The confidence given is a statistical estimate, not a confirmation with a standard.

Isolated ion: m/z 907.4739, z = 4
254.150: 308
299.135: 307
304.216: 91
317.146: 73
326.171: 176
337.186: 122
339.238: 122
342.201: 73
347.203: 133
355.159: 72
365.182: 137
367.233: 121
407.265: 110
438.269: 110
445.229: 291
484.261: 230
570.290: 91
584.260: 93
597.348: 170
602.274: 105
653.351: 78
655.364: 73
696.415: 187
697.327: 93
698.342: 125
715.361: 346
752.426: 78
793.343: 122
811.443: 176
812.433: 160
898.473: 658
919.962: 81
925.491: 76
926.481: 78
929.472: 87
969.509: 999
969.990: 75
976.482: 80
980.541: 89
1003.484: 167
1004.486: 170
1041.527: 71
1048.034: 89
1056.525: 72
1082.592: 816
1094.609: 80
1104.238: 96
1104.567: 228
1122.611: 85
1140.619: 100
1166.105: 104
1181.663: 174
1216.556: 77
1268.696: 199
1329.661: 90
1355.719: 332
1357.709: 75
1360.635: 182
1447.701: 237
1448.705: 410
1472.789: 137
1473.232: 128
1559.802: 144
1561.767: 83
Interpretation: STQPGVIASQVLDLRDEEFSVSSVLASDVIHATR (very strong)
Elemental formula: C156H256N44O55 | Bond coverage: 17 of 33 | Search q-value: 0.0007 | Taxon: Callithrix jacchus | Precursor neutral mass: 3625.866 Da
Ions assigned:
254.150: 308 <int PGV>
299.135: 307 <b3-H2O>
304.216: 91 <unknown>
317.146: 73 <b3>
326.171: 176 <unknown>
337.186: 122 <unknown>
339.238: 122 <unknown>
342.201: 73 <int LDL>
347.203: 133 <y3>
355.159: 72 <unknown>
365.182: 137 <unknown>
367.233: 121 <int PGVI>
407.265: 110 <unknown>
438.269: 110 <int PGVIA>
445.229: 291 <unknown>
484.261: 230 <y4>
570.290: 91 <b6>
584.260: 93 <unknown>
597.348: 170 <y5>
602.274: 105 <unknown>
653.351: 78 <unknown>
655.364: 73 <unknown>
696.415: 187 <y6>
697.327: 93 <unknown>
698.342: 125 <unknown>
715.361: 346 <unknown>
752.426: 78 <unknown>
793.343: 122 <unknown>
811.443: 176 <y7>
812.433: 160 <unknown>
898.473: 658 <y8>
919.962: 81 <unknown>
925.491: 76 <unknown>
926.481: 78 <unknown>
929.472: 87 <y25^3+>
969.509: 999 <b10>
969.990: 75 <b18^2+>
976.482: 80 <unknown>
980.541: 89 <unknown>
1003.484: 167 <unknown>
1004.486: 170 <unknown>
1041.527: 71 <unknown>
1048.034: 89 <unknown>
1056.525: 72 <unknown>
1082.592: 816 <y10>
1094.609: 80 <unknown>
1104.238: 96 <y31^3+>
1104.567: 228 <y31^3+ M+1>
1122.611: 85 <unknown>
1140.619: 100 <unknown>
1166.105: 104 <y21^2+>
1181.663: 174 <b12>
1216.556: 77 <unknown>
1268.696: 199 <y12>
1329.661: 90 <b25^2+>
1355.719: 332 <y13>
1357.709: 75 <unknown>
1360.635: 182 <unknown>
1447.701: 237 <unknown>
1448.705: 410 <unknown>
1472.789: 137 <unknown>
1473.232: 128 <unknown>
1559.802: 144 <unknown>
1561.767: 83 <unknown>

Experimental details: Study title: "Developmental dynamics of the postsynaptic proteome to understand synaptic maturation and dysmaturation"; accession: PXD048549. The study's record names Callithrix jacchus and Mus musculus. Postsynaptic density purified by differential and sucrose gradient centrifugation; reduction, carboxymethylation, desalting, trypsin digestion; nano-LC C18 250 min gradient on Q Exactive HF-X, positive mode, top-10 data-dependent acquisition, label-free quantification. Sample details: health: normal; time: adult; extract: postsynaptic density fraction. Enzymatic digestion was performed using trypsin. The peptide ions were fragmented by HCD; the mass spectrometer was Q Exactive HF-X.